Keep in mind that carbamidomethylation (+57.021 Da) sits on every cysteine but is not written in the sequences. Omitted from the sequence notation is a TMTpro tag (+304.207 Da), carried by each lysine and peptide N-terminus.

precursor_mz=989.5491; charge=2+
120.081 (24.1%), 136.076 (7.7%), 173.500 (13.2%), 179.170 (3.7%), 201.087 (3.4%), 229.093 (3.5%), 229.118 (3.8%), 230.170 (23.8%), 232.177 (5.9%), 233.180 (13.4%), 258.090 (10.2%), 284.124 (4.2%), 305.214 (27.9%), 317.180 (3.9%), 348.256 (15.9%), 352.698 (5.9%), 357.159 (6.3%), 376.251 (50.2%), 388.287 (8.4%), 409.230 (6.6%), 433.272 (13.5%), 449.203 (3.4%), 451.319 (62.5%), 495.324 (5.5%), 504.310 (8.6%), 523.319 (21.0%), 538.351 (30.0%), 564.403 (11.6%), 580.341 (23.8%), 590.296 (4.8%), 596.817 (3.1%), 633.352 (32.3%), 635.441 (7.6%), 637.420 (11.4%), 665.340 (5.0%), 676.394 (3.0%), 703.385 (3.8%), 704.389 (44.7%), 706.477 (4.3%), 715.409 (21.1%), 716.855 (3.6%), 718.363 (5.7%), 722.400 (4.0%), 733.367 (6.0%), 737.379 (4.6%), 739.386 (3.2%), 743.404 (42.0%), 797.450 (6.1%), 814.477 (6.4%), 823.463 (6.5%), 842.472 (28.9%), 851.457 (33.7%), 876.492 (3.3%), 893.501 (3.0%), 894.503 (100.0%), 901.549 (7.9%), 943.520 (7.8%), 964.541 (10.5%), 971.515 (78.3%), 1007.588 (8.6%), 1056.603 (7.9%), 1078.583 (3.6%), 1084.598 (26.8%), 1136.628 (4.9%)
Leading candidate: AFGYVEIPCVSK (0.99)
Monoisotopic mass: 1977.0891 Da
Error: -2.7 ppm
Bond coverage: 11 of 11
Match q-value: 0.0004
Source protein: Phosphopantothenoylcysteine decarboxylase (Ppcdc, A0A8I6A6H7)
Location: 215-226
Species: Rattus norvegicus
Order not fixed by the main ion series: none
Peak assignments: 120.081: imm. F; 136.076: imm. Y; 229.118: internal VE; 258.090: internal PC; 305.214: whole tag; 348.256: a1; 357.159: internal PCV; 376.251: b1; 449.203: internal GYVE; 451.319: y1; 495.324: a2; 523.319: b2; 538.351: y2; 580.341: b3; 637.420: y3; 715.409: a4; 743.404: b4; 797.450: y4; 814.477: a5; 842.472: b5; 876.492: y5-H2O; 894.503: y5; 943.520: a6; 971.515: b6; 1007.588: y6; 1056.603: a7; 1084.598: b7; 1136.628: y7

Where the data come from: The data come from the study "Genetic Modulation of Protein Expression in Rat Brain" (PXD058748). The sample was taken from Rattus norvegicus. Experimental condition: material: whole brain. Protease: trypsin. Fragmentation: HCD; instrument: Orbitrap Fusion.